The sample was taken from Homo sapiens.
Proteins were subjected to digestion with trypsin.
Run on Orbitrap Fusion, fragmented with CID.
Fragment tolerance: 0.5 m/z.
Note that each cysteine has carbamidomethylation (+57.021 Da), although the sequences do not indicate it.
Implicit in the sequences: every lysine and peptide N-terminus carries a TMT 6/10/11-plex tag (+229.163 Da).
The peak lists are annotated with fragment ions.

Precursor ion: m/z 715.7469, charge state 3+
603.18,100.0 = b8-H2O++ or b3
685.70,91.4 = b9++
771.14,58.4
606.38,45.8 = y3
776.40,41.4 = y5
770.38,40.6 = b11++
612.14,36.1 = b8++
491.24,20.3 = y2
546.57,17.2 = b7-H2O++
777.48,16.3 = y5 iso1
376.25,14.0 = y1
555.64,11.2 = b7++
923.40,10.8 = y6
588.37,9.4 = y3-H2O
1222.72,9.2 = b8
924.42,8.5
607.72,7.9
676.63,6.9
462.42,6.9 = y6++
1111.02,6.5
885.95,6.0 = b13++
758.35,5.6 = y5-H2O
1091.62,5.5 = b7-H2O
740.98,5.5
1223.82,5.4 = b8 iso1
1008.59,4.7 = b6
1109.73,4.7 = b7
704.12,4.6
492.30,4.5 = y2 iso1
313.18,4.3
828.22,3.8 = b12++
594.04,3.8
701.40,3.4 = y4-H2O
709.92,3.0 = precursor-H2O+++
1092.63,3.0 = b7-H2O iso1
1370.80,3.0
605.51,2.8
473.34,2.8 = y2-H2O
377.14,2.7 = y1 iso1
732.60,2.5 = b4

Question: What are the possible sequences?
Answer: LLFEYLTLFGIDDK
Probability correct: 99%

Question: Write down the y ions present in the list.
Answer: y1, y2, y3, y5 and y6.

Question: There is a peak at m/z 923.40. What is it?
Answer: At m/z 923.40 the ion is y6, which denotes the last 6 residues (FGIDDK), charge 1+.